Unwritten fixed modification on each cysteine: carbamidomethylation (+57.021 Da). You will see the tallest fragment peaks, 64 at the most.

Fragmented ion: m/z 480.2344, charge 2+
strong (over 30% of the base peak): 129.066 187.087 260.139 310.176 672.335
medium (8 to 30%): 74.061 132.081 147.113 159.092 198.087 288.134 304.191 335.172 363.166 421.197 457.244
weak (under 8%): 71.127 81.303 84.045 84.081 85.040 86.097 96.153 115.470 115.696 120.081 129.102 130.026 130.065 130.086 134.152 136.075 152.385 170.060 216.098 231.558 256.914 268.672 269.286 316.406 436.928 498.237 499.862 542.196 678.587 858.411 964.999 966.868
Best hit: TWGSAFYK
Assignment confidence: 99%
PTMs: none
Mass error: -0.6 ppm
Share of listed intensity explained: 63%
Cleavages seen: 5 of 7
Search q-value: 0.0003
Source protein: Slr0147 protein (slr0147, P74446)
Residues: 145-152
Order taken from the database: G3-A5
Fragment ions: [(260.14, "a2+"), (672.34, "y6+"), (310.18, "y2+"), (74.06, "a1+"), (288.13, "b2+"), (421.20, "y7-NH3++"), (147.11, "y1+"), (159.09, "immonium W"), (363.17, "internal GSAF"), (198.09, "internal GSA-H2O"), (457.24, "y3+"), (136.08, "immonium Y"), (120.08, "immonium F"), (129.10, "y1-H2O+"), (216.10, "internal GSA"), (130.09, "y1-NH3+"), (84.08, "immonium K-NH3"), (858.41, "y7+")]

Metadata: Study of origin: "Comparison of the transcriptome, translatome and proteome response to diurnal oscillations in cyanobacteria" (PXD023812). Organism: Synechocystis sp. PCC 6803 substr. GT-I. Recorded for this sample: strain: PCC 6803 substrain GT-I; material: cells; medium: BG-11; setting: turbidostat photobioreactor, artificial day-night light regime, 7% CO2. Enzyme used for proteolysis: trypsin. Instrument: Q Exactive HF (fragmentation by HCD).